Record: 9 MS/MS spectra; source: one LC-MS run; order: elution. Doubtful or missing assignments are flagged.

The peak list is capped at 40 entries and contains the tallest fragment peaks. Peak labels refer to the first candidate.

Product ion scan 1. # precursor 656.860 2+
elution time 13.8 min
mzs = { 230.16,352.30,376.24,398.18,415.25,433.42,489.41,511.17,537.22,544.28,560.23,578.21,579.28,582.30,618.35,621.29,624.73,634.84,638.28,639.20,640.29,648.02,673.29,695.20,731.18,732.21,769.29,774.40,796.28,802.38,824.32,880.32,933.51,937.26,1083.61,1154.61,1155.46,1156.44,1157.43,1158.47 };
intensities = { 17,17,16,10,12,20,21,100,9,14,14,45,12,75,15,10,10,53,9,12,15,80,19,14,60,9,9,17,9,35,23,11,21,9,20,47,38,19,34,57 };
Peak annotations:
y1 +K(tmt): 376.24
y2 +L: 489.41
y3 +E(na): 640.29
y4 +E: 769.29
b2 +(tmt)-AN: 415.25
b3 +E: 544.28
b4 +E: 673.29
b5 +E(na): 824.32
b2-NH3: 398.18
prec-H2O^2: 648.02
Putative IDs:
- (tmt)-ANEEELK(tmt) and a sodium ion in place of a proton (+21.982 Da), position not fixed by the fragments (fairly high, 90%)

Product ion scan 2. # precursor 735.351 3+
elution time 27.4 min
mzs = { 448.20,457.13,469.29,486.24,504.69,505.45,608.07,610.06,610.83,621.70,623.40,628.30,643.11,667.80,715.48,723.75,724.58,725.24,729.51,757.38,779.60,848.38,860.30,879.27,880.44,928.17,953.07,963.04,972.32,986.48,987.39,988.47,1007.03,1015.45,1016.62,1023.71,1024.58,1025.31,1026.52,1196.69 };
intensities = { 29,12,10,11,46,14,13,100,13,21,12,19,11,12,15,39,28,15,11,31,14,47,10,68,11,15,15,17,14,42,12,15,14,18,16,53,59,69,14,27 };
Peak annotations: no ion series assigned
Putative IDs: not identified

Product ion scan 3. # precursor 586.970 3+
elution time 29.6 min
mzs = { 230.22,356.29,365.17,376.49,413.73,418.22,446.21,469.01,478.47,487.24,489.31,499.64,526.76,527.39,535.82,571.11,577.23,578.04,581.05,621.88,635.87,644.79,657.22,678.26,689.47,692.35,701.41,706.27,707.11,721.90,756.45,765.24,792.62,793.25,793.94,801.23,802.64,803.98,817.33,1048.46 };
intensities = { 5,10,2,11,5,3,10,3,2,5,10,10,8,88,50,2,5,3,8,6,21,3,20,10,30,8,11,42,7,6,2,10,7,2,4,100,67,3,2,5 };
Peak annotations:
y2 +LK(tmt): 489.31
y4 +AE: 689.47
y5^2 +D(na): 413.73
y7^2 +VQ: 527.39
y9^2 +ME: 657.22
y10^2 +E: 721.90
b2 +(tmt)-SE: 446.21
b3 +M: 577.23
b4 +E: 706.27
b7^2 +VQD(na): 535.82
b9^2 +AE: 635.87
b10^2 +L: 692.35
b7-H2O^2: 526.76
a2: 418.22
a4: 678.26
prec-H2O^3: 581.05
b4 isotope: 707.11
Putative IDs:
- (tmt)-SEMEVQDAELK(tmt) plus a sodium ion in place of a proton (+21.982 Da), site not determined (fairly high, 90%)

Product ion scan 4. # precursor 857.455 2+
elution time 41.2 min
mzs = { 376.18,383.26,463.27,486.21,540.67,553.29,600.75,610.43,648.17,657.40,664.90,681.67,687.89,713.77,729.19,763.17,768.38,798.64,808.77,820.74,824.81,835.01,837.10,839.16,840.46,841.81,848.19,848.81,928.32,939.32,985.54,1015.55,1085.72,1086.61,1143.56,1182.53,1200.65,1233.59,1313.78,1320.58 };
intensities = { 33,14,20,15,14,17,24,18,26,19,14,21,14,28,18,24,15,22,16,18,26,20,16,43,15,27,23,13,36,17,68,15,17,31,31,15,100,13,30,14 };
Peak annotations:
y1 +K(tmt): 376.18
y2 +S: 463.27
y3 +F: 610.43
y4 +A: 681.67
y6 +SC(cam): 928.32
y7 +G: 985.54
y8 +T: 1086.61
y9 +G: 1143.56
y10 +G: 1200.65
y10^2: 600.75
y11 +I: 1313.78
y11^2: 657.40
y10-H2O: 1182.53
b4-H2O: 383.26
b6-H2O: 553.29
b9-H2O: 768.38
b11-H2O: 1015.55
b13-H2O: 1233.59
b14-H2O: 1320.58
prec-H2O^2: 848.81
Putative IDs:
- TSVIIGGTGSC(cam)AFSK(tmt) (high, 99%)
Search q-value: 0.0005

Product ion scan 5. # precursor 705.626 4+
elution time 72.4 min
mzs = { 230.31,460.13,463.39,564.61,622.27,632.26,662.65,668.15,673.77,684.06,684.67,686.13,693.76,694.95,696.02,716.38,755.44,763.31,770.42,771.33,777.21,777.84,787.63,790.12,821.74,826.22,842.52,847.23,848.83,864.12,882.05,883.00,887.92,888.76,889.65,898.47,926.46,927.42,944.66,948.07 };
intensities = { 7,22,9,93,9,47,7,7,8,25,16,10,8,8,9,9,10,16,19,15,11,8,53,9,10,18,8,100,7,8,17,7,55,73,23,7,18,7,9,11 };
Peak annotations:
y2 +SK(tmt): 463.39
y5 +PPL: 770.42
y6^2 +K(tmt): 564.61
y12^3: 632.26
y16^3: 787.63
b2 +(tmt)-DD: 460.13
b5 +VFG: 763.31
b6 +Y: 926.46
b12^2: 847.23
b6 isotope: 927.42
Putative IDs:
- (tmt)-DDVFGYPQQFEDK(tmt)PPLSK(tmt) + a sodium ion in place of a proton (+21.982 Da) (site open) (fairly high, 90%)

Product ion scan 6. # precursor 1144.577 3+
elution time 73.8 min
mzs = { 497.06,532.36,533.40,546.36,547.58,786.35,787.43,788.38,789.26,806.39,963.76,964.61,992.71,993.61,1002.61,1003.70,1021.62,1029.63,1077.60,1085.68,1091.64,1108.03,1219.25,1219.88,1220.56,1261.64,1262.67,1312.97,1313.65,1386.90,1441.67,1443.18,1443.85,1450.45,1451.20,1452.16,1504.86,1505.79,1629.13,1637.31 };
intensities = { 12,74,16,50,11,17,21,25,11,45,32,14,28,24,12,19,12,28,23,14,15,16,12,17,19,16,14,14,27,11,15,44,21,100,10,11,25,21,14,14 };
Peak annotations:
y2 +K(tmt)R: 532.36
y6: 992.71
y6^2: 497.06
y9 +PGD: 1261.64
y14^2: 963.76
y16^2 +LD: 1077.60
y20^2: 1312.97
y22^2 +LF: 1443.18
b3 +(tmt)-SND: 546.36
b5 +LF: 806.39
b7 +PV: 1002.61
b11: 1504.86
b19^2: 1219.88
b5-H2O: 788.38
y2 isotope: 533.40
b5-H2O isotope: 789.26
y9 isotope: 1262.67
b11 isotope: 1505.79
Putative IDs:
- (tmt)-SNDLFPVHHLDNNEFC(cam)PGDFVVDK(tmt)R picked at isotope +2 (low, 50%)
- (tmt)-SNDLFPVHHLDNN(deam)EFC(cam)PGDFVVDK(tmt)R picked at isotope +1 (very low, 20%)
- (tmt)-SNDLFPVHHLDN(deam)NEFC(cam)PGDFVVDK(tmt)R picked at isotope +1 (very low, 15%)

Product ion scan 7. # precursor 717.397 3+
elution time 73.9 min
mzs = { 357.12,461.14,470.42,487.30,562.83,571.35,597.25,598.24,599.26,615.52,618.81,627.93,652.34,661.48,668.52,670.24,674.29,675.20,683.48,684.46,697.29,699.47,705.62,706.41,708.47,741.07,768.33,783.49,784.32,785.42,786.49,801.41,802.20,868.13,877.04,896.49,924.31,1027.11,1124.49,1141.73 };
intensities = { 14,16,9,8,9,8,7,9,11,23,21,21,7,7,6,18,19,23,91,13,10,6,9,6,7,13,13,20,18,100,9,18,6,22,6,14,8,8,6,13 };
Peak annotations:
y4: 487.30
y5 +Q: 615.52
y7 +S(-h2o)V: 783.49
y8 +L: 896.49
y10^2 +DL: 562.83
y13^2 +PGS: 683.48
y14^2 +D: 741.07
b4: 599.26
b5 +A: 670.24
b6 +D: 785.42
b10: 1141.73
b11^2 +L: 627.93
b16^2: 868.13
y6-NH3: 697.29
b5-H2O: 652.34
b11-H2O^2: 618.81
b8^2 or y4-NH3: 470.42
b14^2 or b6-NH3: 768.33
b6 isotope: 786.49
Putative IDs:
- (tmt)-ALNAADPGSDLLS(-h2o)VQALQR (medium, 80%)

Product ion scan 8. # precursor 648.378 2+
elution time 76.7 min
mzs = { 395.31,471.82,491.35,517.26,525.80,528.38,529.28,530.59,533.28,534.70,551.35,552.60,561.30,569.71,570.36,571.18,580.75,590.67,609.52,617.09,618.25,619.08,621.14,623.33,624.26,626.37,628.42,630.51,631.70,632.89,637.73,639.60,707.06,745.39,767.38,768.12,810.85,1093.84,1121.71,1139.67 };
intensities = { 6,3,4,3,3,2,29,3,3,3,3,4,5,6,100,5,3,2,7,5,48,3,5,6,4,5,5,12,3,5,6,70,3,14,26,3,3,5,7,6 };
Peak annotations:
y5: 529.28
b3 +(tmt)-SSL: 517.26
b4 +L: 630.51
b5 +D(na): 767.38
b9: 1121.71
prec-H2O^2: 639.60
b4 isotope: 631.70
Putative IDs:
- (tmt)-SSLLDVLAAR with a sodium ion in place of a proton (+21.982 Da); the site is not settled (low, 40%)

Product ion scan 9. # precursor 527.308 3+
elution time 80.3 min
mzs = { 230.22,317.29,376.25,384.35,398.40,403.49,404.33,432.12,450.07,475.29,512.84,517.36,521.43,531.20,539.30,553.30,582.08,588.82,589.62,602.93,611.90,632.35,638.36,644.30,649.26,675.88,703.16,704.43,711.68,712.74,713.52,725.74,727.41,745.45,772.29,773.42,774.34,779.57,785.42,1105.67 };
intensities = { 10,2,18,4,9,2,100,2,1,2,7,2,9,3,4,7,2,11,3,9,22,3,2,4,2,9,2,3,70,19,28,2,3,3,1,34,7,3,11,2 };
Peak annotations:
y1 +K(tmt): 376.25
y2 +V: 475.29
y3 +Y: 638.36
y4 +F: 785.42
y8^2: 632.35
b3 +(tmt)-STL: 531.20
b4 +L: 644.30
b5^2 +E(na): 398.40
b7 +FY: 1105.67
b7^2: 553.30
b8^2 +V: 602.93
y4-H2O^2: 384.35
prec-H2O^3: 521.43
Putative IDs:
- (tmt)-STLLEFYVK(tmt) with a sodium ion in place of a proton (+21.982 Da) (unlocalised) (low, 40%)

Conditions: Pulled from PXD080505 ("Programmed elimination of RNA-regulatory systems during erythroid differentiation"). Species listed for the study: Homo sapiens and Mus musculus. Experimental condition: material: sorted blood reticulocytes; method: TMT multiplexed, SPS-MS3 with FAIMS; fraction: BPRP fraction 05. Proteins were digested with trypsin. Fragmentation technique: CID. Low-resolution MS/MS; allow 0.5 m/z on fragment masses.